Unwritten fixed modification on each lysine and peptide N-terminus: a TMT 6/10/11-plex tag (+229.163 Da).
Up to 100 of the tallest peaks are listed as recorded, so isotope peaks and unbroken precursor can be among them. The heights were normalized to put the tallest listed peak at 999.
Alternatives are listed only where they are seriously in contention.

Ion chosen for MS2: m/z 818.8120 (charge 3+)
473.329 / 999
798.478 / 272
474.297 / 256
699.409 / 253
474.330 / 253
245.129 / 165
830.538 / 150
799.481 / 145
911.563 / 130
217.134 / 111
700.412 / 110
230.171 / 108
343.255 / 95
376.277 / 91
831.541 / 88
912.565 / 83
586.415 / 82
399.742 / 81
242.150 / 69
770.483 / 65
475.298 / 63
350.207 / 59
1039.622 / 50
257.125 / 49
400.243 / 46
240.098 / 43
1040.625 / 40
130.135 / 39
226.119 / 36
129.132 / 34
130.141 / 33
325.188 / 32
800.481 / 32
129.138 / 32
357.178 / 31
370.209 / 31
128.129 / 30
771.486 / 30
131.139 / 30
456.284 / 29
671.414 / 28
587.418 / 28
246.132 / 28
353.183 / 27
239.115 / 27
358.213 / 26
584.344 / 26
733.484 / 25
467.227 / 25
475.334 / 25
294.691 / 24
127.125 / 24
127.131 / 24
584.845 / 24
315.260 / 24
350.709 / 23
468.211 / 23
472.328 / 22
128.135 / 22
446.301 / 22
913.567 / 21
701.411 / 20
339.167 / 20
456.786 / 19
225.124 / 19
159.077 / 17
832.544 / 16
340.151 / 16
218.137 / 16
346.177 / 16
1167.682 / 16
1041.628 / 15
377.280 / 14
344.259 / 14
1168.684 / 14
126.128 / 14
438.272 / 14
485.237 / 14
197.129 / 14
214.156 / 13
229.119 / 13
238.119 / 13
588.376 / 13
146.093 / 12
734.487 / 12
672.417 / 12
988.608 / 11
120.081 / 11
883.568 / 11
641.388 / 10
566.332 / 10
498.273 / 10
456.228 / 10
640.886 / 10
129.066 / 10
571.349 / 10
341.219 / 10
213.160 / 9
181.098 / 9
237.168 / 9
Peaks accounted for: 376.28 y1 +K | 473.33 y2 +P | 237.17 y2++ | 586.42 y3 +I | 733.48 y4 +F | 830.54 y5 +P | 988.61 y7 +GT | 343.26 b1 +L | 474.30 b2 +M | 571.35 b3 +P | 699.41 b4 +Q | 798.48 b5 +V | 911.56 b6 +L | 1039.62 b7 +Q | 1167.68 b8 +Q | 456.28 b2-H2O | 315.26 a1 | 446.30 a2 | 671.41 a4 | 770.48 a5 | 883.57 a6 | 129.07 AG internal | 159.08 GT internal | 213.16 VL internal | 214.16 LQ-CO internal | 217.13 PF-CO internal | 226.12 PQ internal | 229.12 LD internal | 242.15 LQ internal | 245.13 PF internal | 257.13 QQ internal | 325.19 PQV internal | 341.22 QVL internal | 346.18 TPF internal | 357.18 QLD internal | 358.21 PFI internal | 370.21 LQQ internal | 438.27 PQVL internal | 456.23 MPQV internal | 485.24 QQLD internal | 566.33 PQVLQ internal | 120.08 imm. F | 230.17 cleaved tag | 126.13 reporter ion | 127.13 reporter ion | 127.13 reporter ion | 128.13 reporter ion | 128.14 reporter ion | 129.13 reporter ion | 129.14 reporter ion | 130.14 reporter ion | 130.14 reporter ion | 131.14 reporter ion | 218.14 PF-CO internal 13C | 246.13 PF internal 13C | 344.26 b1 13C | 377.28 y1 13C | 474.33 y2 13C | 475.30 b2 13C | 475.33 y2 13C2 | 587.42 y3 13C | 672.42 a4 13C | 700.41 b4 13C | 701.41 b4 13C2 | 734.49 y4 13C | 771.49 a5 13C | 799.48 b5 13C | 800.48 b5 13C2 | 831.54 y5 13C | 832.54 y5 13C2 | 912.57 b6 13C | 913.57 b6 13C2 | 1040.63 b7 13C | 1041.63 b7 13C2 | 1168.68 b8 13C
Top hit: LMPQVLQQLDAGTPFIPK
Est. probability: 99%
Competing matches: -
PTMs: only the fixed ones | Error: +0.8 ppm | Intensity explained: 89% | Bonds covered: 14 of 17 | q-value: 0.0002 | Protein's organism: Drosophila melanogaster | Precursor neutral mass: 2453.414 Da

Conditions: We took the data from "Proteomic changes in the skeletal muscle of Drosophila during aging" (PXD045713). The sample originates from Drosophila melanogaster. The sample: run type: fraction series; strain: w1118; material: thorax (skeletal muscle), male; mixed conditions: age 1 week and 8 weeks; fraction: 14. Proteolytic enzyme: trypsin. Acquisition: HCD on Orbitrap Fusion.